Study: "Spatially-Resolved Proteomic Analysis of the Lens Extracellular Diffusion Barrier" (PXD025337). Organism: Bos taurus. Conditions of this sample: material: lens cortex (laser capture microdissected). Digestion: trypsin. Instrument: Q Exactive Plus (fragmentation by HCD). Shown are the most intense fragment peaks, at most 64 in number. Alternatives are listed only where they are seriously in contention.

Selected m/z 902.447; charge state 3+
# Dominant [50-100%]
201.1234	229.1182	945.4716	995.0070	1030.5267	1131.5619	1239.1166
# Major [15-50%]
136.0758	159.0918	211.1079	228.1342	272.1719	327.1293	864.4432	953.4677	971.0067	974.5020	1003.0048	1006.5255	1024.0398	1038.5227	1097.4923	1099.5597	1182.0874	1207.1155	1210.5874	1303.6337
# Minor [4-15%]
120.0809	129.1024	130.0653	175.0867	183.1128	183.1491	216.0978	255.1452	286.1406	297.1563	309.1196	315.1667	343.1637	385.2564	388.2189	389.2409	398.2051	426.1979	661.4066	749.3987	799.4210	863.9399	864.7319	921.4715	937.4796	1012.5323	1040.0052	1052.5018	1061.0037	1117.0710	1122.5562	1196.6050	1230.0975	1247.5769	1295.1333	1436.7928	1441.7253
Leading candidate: VEGGTW[Oxidation]AVYERPNFAGYMYILPR
Assignment confidence: 80%
Runners-up: VEGGTWAVYERPNFAGYM[Oxidation]YILPR - 20%
Protein match: Gamma-crystallin S (CRYGS, P06504)
Observed mass: 2704.319 Da
Peaks accounted for (first sequence): 201.1234 [a2] | 1239.1166 [y21^2+] | 945.4716 [y15^2+] | 229.1182 [b2] | 1131.5619 [y18^2+] | 1030.5267 [y17^2+] | 995.0070 [y16^2+] | 1210.5874 [y20^2+] | 159.0918 [imm W] | 1182.0874 [y19^2+] | 1303.6337 [y22^2+] | 211.1079 [b2-H2O] | 136.0758 [imm Y] | 864.4432 [y14^2+ isotope] | 272.1719 [y2] | 1122.5562 [y18-H2O^2+] | 799.4210 [y13^2+] | 1247.5769 [b11-NH3] | 863.9399 [y14^2+] | 426.1979 [b5-H2O] | 1230.0975 [y21-H2O^2+] | 216.0978 [int(GGT)] | 1012.5323 [y8] | 255.1452 [y2-NH3] | 661.4066 [y5] | 1441.7253 [y12] | 315.1667 [a4] | 1295.1333 [y22-NH3^2+] | 286.1406 [b3] | 343.1637 [b4] | 120.0809 [imm F] | 385.2564 [y3]